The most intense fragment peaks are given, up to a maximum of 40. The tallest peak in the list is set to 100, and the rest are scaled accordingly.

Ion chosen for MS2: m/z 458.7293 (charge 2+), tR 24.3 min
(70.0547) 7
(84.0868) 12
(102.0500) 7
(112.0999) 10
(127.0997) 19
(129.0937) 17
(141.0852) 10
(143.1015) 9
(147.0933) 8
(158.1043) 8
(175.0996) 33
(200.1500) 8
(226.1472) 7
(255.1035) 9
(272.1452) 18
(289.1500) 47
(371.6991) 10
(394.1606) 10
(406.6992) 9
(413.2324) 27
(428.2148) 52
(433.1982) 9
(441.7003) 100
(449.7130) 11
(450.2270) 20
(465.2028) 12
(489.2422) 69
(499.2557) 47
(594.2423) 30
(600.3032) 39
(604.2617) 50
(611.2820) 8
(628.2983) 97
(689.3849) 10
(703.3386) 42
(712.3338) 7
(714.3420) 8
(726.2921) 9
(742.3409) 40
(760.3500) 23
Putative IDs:
* [Carbamidomethyl]-RVDAENR, probability 50%
* RVD[Carbamidomethyl]AENR, probability 5%
* none of these, probability 45%
Neutral mass: 915.444 Da
Peak identities (first sequence):
(70.0547) 7 (none)
(84.0868) 12 (none)
(102.0500) 7 (none)
(112.0999) 10 (none)
(127.0997) 19 (none)
(129.0937) 17 (none)
(141.0852) 10 (none)
(143.1015) 9 (none)
(147.0933) 8 (none)
(158.1043) 8 (none)
(175.0996) 33 (none)
(200.1500) 8 (none)
(226.1472) 7 (none)
(255.1035) 9 (none)
(272.1452) 18 (none)
(289.1500) 47 (none)
(371.6991) 10 (none)
(394.1606) 10 (none)
(406.6992) 9 (none)
(413.2324) 27 (none)
(428.2148) 52 (b3+)
(433.1982) 9 (none)
(441.7003) 100 (none)
(449.7130) 11 (none)
(450.2270) 20 (none)
(465.2028) 12 (none)
(489.2422) 69 (y4+)
(499.2557) 47 (b4+)
(594.2423) 30 (none)
(600.3032) 39 (a5+)
(604.2617) 50 (y5+)
(611.2820) 8 (b5-NH3+)
(628.2983) 97 (b5+)
(689.3849) 10 (none)
(703.3386) 42 (y6+)
(712.3338) 7 (none)
(714.3420) 8 (a6+)
(726.2921) 9 (none)
(742.3409) 40 (b6+)
(760.3500) 23 (none)

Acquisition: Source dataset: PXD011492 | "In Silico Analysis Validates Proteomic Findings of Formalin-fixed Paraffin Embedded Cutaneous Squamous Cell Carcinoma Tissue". Sample species: Homo sapiens. Protease: trypsin. Run on LTQ Orbitrap.